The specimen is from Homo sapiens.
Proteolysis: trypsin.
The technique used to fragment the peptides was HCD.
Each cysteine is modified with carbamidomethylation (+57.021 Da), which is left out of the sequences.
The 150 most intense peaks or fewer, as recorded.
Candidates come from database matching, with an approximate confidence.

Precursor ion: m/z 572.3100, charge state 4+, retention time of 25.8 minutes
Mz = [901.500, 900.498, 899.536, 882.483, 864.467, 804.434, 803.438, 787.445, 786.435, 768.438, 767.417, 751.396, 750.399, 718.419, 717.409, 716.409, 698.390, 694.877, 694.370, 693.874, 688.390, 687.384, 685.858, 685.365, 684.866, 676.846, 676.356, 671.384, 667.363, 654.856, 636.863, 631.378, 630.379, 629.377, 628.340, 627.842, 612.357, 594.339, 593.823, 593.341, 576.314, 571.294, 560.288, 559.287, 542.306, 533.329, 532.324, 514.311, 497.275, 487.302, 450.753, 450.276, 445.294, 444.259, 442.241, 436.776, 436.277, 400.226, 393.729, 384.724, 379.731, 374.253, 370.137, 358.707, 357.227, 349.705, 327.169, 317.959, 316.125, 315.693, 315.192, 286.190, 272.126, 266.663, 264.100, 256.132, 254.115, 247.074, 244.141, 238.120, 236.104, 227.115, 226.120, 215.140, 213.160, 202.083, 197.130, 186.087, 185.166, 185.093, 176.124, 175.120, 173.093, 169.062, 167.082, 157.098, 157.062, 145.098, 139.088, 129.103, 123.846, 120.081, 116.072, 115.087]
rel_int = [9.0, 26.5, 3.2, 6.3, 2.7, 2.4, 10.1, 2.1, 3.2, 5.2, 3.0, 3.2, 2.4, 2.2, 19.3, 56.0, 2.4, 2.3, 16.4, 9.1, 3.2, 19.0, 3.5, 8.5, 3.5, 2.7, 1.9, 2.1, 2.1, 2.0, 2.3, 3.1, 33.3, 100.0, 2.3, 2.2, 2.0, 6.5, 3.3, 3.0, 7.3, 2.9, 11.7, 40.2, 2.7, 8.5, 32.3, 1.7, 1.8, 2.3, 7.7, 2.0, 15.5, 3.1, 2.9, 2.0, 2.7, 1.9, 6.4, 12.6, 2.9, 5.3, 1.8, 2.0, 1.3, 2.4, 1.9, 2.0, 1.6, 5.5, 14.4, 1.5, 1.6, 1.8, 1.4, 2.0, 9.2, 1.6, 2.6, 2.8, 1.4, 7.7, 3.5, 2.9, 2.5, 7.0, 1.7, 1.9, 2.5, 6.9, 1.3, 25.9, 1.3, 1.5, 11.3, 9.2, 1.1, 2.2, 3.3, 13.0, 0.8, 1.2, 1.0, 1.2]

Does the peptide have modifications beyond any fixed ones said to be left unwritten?
No modifications to list.

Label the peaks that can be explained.
175.120 -> y1; 374.253 -> y3; 445.294 -> y4; 532.324 -> y5; 266.663 -> y5++; 629.377 -> y6; 315.192 -> y6++; 716.409 -> y7; 358.707 -> y7++; 803.438 -> y8; 900.498 -> y9; 450.753 -> y9++; 244.141 -> b2; 444.259 -> b4; 559.287 -> b5; 687.384 -> b6; 393.729 -> b7++; 899.536 -> b8; 450.276 -> b8++; 593.341 -> b11++; 693.874 -> b13++; 286.190 -> y2-NH3; 357.227 -> y3-NH3; 514.311 -> y5-H2O; 612.357 -> y6-NH3; 698.390 -> y7-H2O; 349.705 -> y7-H2O++; 882.483 -> y9-H2O; 442.241 -> y9-NH3++; 227.115 -> b2-NH3; 768.438 -> b7-H2O; 384.724 -> b7-H2O++; 627.842 -> b12-H2O++; 628.340 -> b12-NH3++; 684.866 -> b13-H2O++; 685.365 -> b13-NH3++; 145.098 -> int TA-CO; 157.098 -> int PS-CO; 167.082 -> int PS-H2O; 173.093 -> int TA; 185.093 -> int PS; 185.166 -> int VL-CO; 186.087 -> int AN; 197.130 -> int LT-H2O; 202.083 -> int NS; 213.160 -> int VL; 215.140 -> int LT; 238.120 -> int PSA-H2O; 254.115 -> int PSS-H2O; 256.132 -> int PSA; 272.126 -> int PSS; 316.125 -> int NSN; 327.169 -> int PSAA; 176.124 -> y1 iso1; 315.693 -> y6++ iso1; 533.329 -> y5 iso1; 560.288 -> b5 iso1; 630.379 -> y6 iso1; 631.378 -> y6 iso2; 688.390 -> b6 iso1; 717.409 -> y7 iso1; 718.419 -> y7 iso2; 901.500 -> y9 iso1

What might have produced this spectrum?
1. SRVTDKVLTANSNPSSPSAAKR	firm, 99%

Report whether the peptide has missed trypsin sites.
No cut occurred after R2, K6 and K21, so the count is 3.